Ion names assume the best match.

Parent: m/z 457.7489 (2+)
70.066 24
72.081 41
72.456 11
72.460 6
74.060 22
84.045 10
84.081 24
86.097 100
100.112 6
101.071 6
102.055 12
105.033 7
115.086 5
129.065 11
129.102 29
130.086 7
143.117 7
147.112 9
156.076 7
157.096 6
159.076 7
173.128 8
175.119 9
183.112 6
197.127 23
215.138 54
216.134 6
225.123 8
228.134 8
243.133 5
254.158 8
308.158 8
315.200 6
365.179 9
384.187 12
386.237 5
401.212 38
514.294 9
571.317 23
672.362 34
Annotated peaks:
401.212,y3
571.317,y5
672.362,y6
243.133,b2
384.187,y3-NH3
225.123,b2-H2O
102.055,a1
215.138,a2
159.076,internal-TG
254.158,internal-PR
70.066,imm(P)
74.060,imm(T)
84.045,imm(E-H2O)
86.097,imm(L/I)
Candidate sequences:
1) EITGLPRE, probability 0.90
Mods: none | Chemical formula: C39H67N11O14 | Calculated mass: 913.4869 Da | Backbone bonds with an ion: 3 of 7 | Protein match: YCII-related domain-containing protein (NITMOv2_0452, A0A0K2G7F5) | Location: 114-121 | Species: Nitrospira moscoviensis | Stretches of unproven order: E1-I2, G4-L5, P6-E8

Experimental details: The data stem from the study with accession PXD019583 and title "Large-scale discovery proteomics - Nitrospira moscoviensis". Sample: Nitrospira moscoviensis. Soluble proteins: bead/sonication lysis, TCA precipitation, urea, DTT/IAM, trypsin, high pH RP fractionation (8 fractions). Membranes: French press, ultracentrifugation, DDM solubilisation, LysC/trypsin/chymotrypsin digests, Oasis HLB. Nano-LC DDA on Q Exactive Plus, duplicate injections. Recorded for this sample: run type: fraction series; strain: M-1; genome: NZ_CP011801.1; material: cells; medium: NOB mineral salts medium with nitrite; setting: membrane bioreactor, steady state; extract: soluble protein fraction, high pH reversed-phase fractionated; fraction: high pH fraction 2. Digestion was done with trypsin.